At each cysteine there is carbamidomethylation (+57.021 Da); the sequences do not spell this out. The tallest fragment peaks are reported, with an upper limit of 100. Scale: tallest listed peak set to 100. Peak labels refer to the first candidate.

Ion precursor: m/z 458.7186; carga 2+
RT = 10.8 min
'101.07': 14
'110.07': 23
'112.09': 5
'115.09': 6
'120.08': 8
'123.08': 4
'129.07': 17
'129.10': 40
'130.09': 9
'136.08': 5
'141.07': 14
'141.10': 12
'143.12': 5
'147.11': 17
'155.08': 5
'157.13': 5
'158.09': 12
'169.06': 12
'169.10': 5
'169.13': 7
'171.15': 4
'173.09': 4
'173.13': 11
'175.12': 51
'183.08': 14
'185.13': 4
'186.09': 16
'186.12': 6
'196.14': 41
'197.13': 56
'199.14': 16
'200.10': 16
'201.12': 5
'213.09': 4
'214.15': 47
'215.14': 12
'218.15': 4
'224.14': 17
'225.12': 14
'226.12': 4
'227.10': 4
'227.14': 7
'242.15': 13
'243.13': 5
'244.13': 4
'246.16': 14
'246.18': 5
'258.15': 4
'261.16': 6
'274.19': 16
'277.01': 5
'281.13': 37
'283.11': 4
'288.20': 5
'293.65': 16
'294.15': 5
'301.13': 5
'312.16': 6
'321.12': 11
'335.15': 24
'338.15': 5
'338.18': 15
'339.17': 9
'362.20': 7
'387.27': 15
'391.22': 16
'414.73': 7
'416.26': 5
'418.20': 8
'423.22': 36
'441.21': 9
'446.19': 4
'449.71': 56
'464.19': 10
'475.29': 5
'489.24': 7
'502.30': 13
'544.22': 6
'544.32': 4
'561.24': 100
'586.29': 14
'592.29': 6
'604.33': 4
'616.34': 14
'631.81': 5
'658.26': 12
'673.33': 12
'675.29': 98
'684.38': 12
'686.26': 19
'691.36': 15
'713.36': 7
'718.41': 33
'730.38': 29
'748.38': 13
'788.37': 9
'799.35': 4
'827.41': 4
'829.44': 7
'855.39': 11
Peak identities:
mz,ion
175.12,y1 +R
335.15,y2 +C
464.19,y3 +E
561.24,y4 +P
281.13,y4^2
675.29,y5 +N
338.15,y5^2
788.37,y6 +I
242.15,b2 +QI
158.09,y1-NH3
446.19,y3-H2O
544.22,y4-NH3
658.26,y5-NH3
224.14,b2-H2O
225.12,b2-NH3
338.18,b3-H2O
339.17,b3-NH3
101.07,a1
214.15,a2
449.71,precursor-H2O^2
112.09,R-NH3 immonium
Assignment: QINPECR 0.99
Modifications: only the fixed ones | Molecular formula: C36H61N13O13S | Calculated monoisotopic mass: 915.4233 Da | Mass error: -0.7 ppm | Intensity explained: 39% | Cleavages seen: 6 of 6 | Observed mass: 915.423 Da | Stretches of unproven order: none

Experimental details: The protease used was trypsin. Fragmentation: HCD; instrument: Orbitrap Exploris 480.